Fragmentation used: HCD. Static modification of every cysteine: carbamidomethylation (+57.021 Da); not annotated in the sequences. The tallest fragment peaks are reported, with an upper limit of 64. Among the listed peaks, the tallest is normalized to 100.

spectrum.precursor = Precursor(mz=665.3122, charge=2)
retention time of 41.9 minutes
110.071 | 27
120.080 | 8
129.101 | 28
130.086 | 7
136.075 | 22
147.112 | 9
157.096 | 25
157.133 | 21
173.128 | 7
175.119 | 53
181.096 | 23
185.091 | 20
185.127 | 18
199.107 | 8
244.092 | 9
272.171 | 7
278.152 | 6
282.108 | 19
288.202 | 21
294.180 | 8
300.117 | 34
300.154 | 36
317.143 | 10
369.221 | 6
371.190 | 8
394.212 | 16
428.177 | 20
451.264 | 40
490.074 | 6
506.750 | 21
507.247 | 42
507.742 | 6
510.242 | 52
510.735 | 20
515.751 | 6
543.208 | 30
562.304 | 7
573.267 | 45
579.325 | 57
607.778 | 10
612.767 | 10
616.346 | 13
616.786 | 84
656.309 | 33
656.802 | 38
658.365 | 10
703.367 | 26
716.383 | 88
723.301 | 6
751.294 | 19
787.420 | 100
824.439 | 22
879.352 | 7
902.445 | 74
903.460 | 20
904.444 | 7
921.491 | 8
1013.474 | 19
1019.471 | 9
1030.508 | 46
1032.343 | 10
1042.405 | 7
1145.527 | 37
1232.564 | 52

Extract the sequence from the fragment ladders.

For the precursor at m/z 665.3122 in charge state 2+, the neutral mass is 1328.610 Da.

Stepping through the y ions from the C-terminus, beginning from water plus a proton (19.018):
y1 175.119: +156.101 = R
y2 288.202: +113.083 = L/I
y3 451.264: +163.062 = Y
y4 579.325: +128.061 = Q
y5 716.383: +137.058 = H
y6 787.420: +71.037 = A
y7 902.445: +115.025 = D
y8 1030.508: +128.063 = Q
y9 1145.527: +115.019 = D
y10 1232.564: +87.037 = S
From the last y ion to the intact peptide (MH+): 97.05 = P

b ions, from the N-terminus, starting at a proton (1.007):
b2 185.091: +184.084 = perhaps P + S (order unknown)
b3 300.117: +115.026 = D
b4 428.177: +128.060 = Q
b5 543.208: +115.031 = D
b7 751.294: +208.086 = perhaps A + H (order unknown)
b8 879.352: +128.058 = Q
b9 1042.405: +163.053 = Y
Remaining mass between the last b ion and MH+ - H2O: 269.20 = perhaps L/I + R (order unknown)

The peptide matched here is PSDQDAHQYLR; its mass is calculated as 1328.611 Da. The steps do not tell L from I, so the letters chosen there are not shown by the ladders.

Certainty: firm, 99%
Matched peaks: 175.119 y1, 288.202 y2, 451.264 y3, 579.325 y4, 716.383 y5, 787.420 y6, 394.212 y6^2+, 902.445 y7, 1030.508 y8, 515.751 y8^2+, 1145.527 y9, 573.267 y9^2+, 1232.564 y10, 616.786 y10^2+, 185.091 b2, 300.117 b3, 428.177 b4, 543.208 b5, 751.294 b7, 879.352 b8, 1042.405 b9, 562.304 y4-NH3, 1013.474 y8-NH3, 506.750 y8-H2O^2+, 507.247 y8-NH3^2+, 607.778 y10-H2O^2+, 282.108 b3-H2O, 157.096 a2, 723.301 a7, 656.309 precursor-H2O^2+, 656.802 precursor-NH3^2+, 244.092 int(DQ), 110.071 Imm-H, 136.075 Imm-Y